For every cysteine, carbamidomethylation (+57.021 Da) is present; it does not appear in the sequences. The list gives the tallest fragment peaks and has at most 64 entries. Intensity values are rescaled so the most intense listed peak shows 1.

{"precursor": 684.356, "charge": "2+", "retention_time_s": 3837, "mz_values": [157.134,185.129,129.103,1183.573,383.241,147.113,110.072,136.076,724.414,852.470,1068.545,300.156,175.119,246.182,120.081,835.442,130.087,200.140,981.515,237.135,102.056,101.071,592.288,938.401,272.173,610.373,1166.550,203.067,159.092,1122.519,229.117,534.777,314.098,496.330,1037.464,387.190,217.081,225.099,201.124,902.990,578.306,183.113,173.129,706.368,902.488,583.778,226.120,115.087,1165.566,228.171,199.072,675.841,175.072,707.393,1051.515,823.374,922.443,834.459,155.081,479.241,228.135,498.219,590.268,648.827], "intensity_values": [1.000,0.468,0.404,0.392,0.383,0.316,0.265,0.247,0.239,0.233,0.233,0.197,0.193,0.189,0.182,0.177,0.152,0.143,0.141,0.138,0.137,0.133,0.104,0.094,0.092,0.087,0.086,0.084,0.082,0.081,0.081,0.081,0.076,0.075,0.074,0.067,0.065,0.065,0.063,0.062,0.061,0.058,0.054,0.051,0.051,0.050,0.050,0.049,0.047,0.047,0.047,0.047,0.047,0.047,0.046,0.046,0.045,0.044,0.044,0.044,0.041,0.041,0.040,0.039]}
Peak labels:
imm Q 101.071
imm E 102.056
imm H 110.072
y1-H2O 129.103
y1-NH3 130.087
y1 147.113
a2 157.134
internal-DS-CO 175.072
b2 185.129
internal-SE-H2O 199.072
internal-NI-CO 200.140
internal-LD-CO 201.124
internal-DS 203.067
internal-SE 217.081
internal-NI 228.135
y2-H2O 228.171
internal-LD 229.117
internal-HV 237.135
y2 246.182
b3 300.156
y3 383.241
b4 387.190
y4 496.330
b5-H2O 498.219
y9++ 534.777
y10-NH3++ 583.778
y10++ 592.288
y5 610.373
y11++ 648.827
p-NH3++ 675.841
y6 724.414
y7-NH3 835.442
y7 852.470
y8 981.515
y9-NH3 1051.515
y9 1068.545
b10 1122.519
y10-H2O 1165.566
y10-NH3 1166.550
y10 1183.573
Best candidate: ALDSEQNNIHVK, probability 99%
Mods: none; Formula: C57H94N18O21; Calculated monoisotopic mass: 1366.6841 Da; Explained intensity: 78%; Backbone bonds with an ion: 11 of 11; Protein match: Transcription elongation factor SPT5 (SUPT5H, O00267); Position in protein: 586-597; Species: Homo sapiens; Specificity: one end was not made by the enzyme; Order not fixed by the main ion series: none

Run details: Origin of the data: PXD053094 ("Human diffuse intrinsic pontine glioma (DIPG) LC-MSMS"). The sample was taken from Homo sapiens. Sample details: material: anti-Flag immunoprecipitate from whole-cell lysate; extract: Flag affinity pull-down, SDS-PAGE gel bands. The proteins underwent trypsin digestion. Fragmentation by HCD; spectra measured on Q Exactive HF.